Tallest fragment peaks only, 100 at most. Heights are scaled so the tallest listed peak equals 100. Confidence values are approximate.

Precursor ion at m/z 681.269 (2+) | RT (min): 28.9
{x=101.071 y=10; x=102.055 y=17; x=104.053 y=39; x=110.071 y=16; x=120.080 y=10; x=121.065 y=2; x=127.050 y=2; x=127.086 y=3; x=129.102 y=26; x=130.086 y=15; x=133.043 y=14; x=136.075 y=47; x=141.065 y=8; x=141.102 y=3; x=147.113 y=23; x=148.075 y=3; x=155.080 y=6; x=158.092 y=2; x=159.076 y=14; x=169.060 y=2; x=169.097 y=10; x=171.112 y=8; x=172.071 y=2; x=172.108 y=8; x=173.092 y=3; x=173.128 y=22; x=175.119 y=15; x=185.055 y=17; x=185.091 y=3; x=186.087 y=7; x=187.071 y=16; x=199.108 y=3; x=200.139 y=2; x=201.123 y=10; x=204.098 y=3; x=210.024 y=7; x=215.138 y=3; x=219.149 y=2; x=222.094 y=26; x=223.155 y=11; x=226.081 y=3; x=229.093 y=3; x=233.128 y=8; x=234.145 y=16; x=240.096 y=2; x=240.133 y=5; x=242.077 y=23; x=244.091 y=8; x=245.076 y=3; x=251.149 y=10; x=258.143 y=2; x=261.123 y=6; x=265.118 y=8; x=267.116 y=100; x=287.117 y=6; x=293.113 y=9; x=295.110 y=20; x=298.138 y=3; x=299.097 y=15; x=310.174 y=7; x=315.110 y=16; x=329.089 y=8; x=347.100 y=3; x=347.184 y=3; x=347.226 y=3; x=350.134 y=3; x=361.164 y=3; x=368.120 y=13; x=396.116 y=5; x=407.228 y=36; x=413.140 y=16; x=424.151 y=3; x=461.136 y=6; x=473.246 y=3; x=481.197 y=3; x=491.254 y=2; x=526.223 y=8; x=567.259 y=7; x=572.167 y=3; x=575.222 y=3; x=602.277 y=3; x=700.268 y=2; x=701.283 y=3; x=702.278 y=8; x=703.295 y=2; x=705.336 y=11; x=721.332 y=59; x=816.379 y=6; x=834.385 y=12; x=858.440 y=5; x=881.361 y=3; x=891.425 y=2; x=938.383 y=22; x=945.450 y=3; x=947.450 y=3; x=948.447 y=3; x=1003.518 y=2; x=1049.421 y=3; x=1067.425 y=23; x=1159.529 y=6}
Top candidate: unidentified

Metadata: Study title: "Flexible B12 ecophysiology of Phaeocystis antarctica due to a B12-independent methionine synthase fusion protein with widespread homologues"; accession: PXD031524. Species sampled: Phaeocystis antarctica. The study examines how the Antarctic haptophyte Phaeocystis antarctica responds to a matrix of iron and vitamin B12 conditions, testing whether it requires B12. Cultures were analysed by label-free shotgun proteomics with proteogenomics, which detected a B12-independent methionine synthase fusion protein (MetE-fusion). Digestion enzyme: trypsin. The data come from Q Exactive.